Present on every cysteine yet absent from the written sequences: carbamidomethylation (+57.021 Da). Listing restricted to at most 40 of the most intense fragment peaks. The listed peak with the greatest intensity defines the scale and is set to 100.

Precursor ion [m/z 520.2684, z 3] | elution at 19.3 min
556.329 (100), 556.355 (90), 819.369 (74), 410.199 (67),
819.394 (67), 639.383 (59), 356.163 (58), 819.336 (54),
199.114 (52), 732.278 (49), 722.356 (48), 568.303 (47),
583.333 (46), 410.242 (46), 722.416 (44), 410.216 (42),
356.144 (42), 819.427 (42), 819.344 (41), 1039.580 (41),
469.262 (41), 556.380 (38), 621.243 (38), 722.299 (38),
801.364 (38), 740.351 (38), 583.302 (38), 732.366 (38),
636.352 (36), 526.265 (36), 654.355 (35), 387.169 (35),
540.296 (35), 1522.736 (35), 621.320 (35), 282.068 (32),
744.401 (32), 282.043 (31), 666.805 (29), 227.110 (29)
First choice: LPEEVATPTTDEEK (60%)
Observed mass: 1557.783 Da
Fragment assignments:
- 819.369: y7+
- 410.199: y7++
- 722.356: b7-H2O+
- 568.303: b5+
- 356.144: int PEE
- 819.427: b8-H2O+
- 722.299: y6+
- 801.364: y7-H2O+
- 540.296: a5+
- 621.320: b6-H2O+

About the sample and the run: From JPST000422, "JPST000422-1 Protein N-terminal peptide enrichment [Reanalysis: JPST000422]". Sample details: run type: fraction series; organism: Homo sapiens; strain: HEK293T; material: cells; extract: TrypN digest, SCX salt gradient fractionation; fraction: SCX fraction 17. Enzyme used for proteolysis: trypsin. Instrument: Orbitrap Fusion Lumos.